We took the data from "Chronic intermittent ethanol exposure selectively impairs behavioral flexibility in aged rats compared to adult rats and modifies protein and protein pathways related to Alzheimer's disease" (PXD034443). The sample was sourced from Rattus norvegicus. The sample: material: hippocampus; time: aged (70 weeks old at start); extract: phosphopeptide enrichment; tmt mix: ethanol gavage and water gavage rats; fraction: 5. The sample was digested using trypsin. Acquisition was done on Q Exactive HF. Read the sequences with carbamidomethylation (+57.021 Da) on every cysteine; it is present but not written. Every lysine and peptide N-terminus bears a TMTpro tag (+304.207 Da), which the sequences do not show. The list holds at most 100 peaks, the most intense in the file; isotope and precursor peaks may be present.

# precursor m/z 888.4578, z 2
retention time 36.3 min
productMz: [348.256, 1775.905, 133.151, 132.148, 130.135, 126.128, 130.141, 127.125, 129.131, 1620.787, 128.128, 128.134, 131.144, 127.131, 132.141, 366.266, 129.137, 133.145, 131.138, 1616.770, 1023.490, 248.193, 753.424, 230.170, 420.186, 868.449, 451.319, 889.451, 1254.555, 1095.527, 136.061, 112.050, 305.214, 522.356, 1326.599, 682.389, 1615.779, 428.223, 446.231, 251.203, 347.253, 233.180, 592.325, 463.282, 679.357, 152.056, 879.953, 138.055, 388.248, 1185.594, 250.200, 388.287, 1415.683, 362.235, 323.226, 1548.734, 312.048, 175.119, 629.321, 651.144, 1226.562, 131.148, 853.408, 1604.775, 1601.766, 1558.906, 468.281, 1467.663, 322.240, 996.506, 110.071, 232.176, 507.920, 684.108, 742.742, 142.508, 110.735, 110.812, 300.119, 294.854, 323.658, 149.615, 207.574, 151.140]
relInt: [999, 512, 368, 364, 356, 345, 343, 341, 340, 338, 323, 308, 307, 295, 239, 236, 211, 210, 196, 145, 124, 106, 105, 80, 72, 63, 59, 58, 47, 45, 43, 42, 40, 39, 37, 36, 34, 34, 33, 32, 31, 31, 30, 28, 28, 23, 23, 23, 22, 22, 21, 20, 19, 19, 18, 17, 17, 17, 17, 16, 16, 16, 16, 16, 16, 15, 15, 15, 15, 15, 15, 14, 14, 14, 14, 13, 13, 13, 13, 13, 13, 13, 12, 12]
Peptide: GTESTQDACAK - confident
Modifications: only the fixed ones
Chemical formula: C60[13C]14H124N16[15N]4O27S
Calculated mass: 1774.9017 Da
Bond coverage: 10 of 10
Precursor neutral mass: 1774.901 Da
Stretches of unproven order: none
Peak assignments:
reporter: 126.128
reporter: 127.125
reporter: 127.131
reporter: 128.128
reporter: 128.134
reporter: 129.131
reporter: 129.137
reporter: 130.135
reporter: 130.141
reporter: 131.138
reporter: 131.144
reporter: 131.148
reporter: 132.141
reporter: 132.148
reporter: 133.145
reporter: 133.151
whole tag: 305.214
b1: 362.235
y1: 451.319
b2: 463.282
y2: 522.356
b3: 592.325
b4: 679.357
y3: 682.389
y4: 753.424
y5: 868.449
y6: 996.506
b7: 1023.490
a9: 1226.562
b9: 1254.555
p: 1775.905